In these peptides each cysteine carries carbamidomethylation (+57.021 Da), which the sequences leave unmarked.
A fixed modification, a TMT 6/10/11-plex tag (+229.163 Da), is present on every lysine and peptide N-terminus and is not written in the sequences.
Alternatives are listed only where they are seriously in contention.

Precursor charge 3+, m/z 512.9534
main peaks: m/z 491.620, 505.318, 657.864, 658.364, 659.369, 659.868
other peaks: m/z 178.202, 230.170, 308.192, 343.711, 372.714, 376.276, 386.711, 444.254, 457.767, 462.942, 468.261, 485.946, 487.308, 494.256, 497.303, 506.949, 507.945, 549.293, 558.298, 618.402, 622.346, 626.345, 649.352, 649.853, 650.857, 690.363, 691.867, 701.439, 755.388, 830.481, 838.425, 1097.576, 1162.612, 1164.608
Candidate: QREEM[Oxidation]LEK - confident
Mods: oxidation on M5
Molecular formula: C59[13C]8H115N15[15N]2O21S
Monoisotopic mass: 1535.8383 Da
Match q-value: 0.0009
From protein: Leucine-rich repeat flightless-interacting protein 1 (Lrrfip1, Q3UZ39)
Protein positions: 187-194
Observed mass: 1535.838 Da
Order not shown by the fragments: Q1-E4
Marked peaks:
230.170 whole tag
376.276 y1
386.711 b4^2
487.308 y2-18
491.620 precursor-64^3
497.303 b2-17
505.318 y2
506.949 precursor-18^3
618.402 y3
626.345 b3-17
701.439 y4-64
755.388 b4-17
830.481 y5-64
1097.576 b7-64
1162.612 y7-17

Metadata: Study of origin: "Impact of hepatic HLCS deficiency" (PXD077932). Derived from Mus musculus. The sample: run type: fraction series; material: liver; genotype: Hlcs floxed; time: 24 h fasted; tmt mix: eGFP-injected control and iCre-injected Hlcs liver knockout; fraction: 24. Cleavage enzyme: trypsin. Spectra from Orbitrap Fusion Lumos, fragmentation method HCD.